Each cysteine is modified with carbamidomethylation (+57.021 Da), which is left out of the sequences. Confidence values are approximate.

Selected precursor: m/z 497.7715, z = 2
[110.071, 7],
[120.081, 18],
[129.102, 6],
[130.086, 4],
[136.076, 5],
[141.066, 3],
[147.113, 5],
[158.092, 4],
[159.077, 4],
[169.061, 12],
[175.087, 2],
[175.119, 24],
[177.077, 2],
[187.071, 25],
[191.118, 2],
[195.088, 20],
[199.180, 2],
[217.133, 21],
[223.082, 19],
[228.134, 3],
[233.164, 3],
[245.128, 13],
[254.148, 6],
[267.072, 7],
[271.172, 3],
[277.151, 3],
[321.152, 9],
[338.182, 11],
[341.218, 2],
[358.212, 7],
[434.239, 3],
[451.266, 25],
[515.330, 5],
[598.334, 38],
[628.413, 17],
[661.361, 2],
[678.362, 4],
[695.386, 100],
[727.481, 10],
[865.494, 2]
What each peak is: 175.119 y1, 338.182 y2, 451.266 y3, 598.334 y4, 695.386 y5, 865.494 y7, 187.071 b2, 158.092 y1-NH3, 321.152 y2-NH3, 434.239 y3-NH3, 678.362 y5-NH3, 169.061 b2-H2O, 159.077 a2, 217.133 int(PF-CO), 245.128 int(PF), 358.212 int(LPF), 120.081 imm(F), 136.076 imm(Y)
Assignment: EGLPFLYR (confidence 99%)
PTMs: none
Molecular formula: C48H71N11O12
Theoretical neutral mass: 993.5284 Da
Error: +0.1 ppm
Bond coverage: 7 of 7
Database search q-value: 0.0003

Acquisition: Organisms in this study: Spodoptera frugiperda and Trichoplusia ni. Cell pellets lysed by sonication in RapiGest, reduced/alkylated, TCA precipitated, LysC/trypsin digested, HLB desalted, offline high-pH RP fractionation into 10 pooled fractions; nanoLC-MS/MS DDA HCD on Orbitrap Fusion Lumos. Experimental condition: strain: Sf21; material: cells; extract: tryptic peptides, high pH reversed-phase prefractionated; method: MaxQuant Andromeda peak list, HCD FTMS. Proteolytic enzyme: trypsin. Charge deconvolution was applied to those fragments whose charge was readable.